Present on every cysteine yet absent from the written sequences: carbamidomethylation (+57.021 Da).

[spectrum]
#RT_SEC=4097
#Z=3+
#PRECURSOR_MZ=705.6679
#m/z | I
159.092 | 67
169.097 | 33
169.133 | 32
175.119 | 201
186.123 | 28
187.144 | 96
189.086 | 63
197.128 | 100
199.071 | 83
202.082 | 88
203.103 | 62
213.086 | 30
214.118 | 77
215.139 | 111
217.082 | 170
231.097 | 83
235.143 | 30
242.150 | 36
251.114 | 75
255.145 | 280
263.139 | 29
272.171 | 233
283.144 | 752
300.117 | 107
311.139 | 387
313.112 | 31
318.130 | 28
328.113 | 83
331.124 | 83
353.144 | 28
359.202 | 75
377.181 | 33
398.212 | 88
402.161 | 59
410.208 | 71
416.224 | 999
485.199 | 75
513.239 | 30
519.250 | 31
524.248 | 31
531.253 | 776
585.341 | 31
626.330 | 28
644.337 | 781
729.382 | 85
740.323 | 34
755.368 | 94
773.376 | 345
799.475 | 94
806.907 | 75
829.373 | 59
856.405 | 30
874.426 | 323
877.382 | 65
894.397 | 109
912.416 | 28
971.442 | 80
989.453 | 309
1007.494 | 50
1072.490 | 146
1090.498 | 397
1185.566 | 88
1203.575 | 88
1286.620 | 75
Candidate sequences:
1. FYVNSEATLTDTELDGSPR (firm, 99%)
Mods: none
Molecular formula: C91H139N23O35
Backbone bonds with an ion: 15 of 18
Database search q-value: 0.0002
Protein's organism: Dreissena polymorpha
Measured neutral mass: 2113.982 Da
Residues whose order the peaks leave open: F1-Y2, S5-E6, A7-T8
Assignments: 175.119 y1+, 186.123 int. VN-CO, 187.144 int. TL-CO, 189.086 int. SE-CO, 197.128 int. TL-H2O, 199.071 int. SE-H2O, 202.082 int. NS, 203.103 int. TE-CO, 213.086 int. TE-H2O, 214.118 int. VN, 215.139 int. TL, 217.082 int. SE, 231.097 int. TE, 235.143 int. YV-CO, 255.145 y2-NH3+, 263.139 int. YV, 272.171 y2+, 283.144 a2+, 300.117 int. TDT-H2O, 311.139 b2+, 313.112 int. NSE-H2O, 318.130 int. TDT, 331.124 int. NSE, 359.202 y3+, 377.181 int. YVN, 398.212 y4-H2O+, 402.161 int. NSEA, 410.208 b3+, 416.224 y4+, 513.239 y5-H2O+, 524.248 b4+, 531.253 y5+, 626.330 y6-H2O+, 644.337 y6+, 740.323 b6+, 755.368 y7-H2O+, 773.376 y7+, 874.426 y8+, 894.397 b8-H2O+, 912.416 b8+, 971.442 y9-H2O+, 989.453 y9+, 1072.490 y10-H2O+, 1090.498 y10+, 1185.566 y11-H2O+, 1203.575 y11+, 1286.620 y12-H2O+

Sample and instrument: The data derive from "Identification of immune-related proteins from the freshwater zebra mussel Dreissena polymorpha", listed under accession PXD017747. The specimen is from Dreissena polymorpha. Enzyme used for proteolysis: trypsin. The peptides were measured on Q Exactive HF.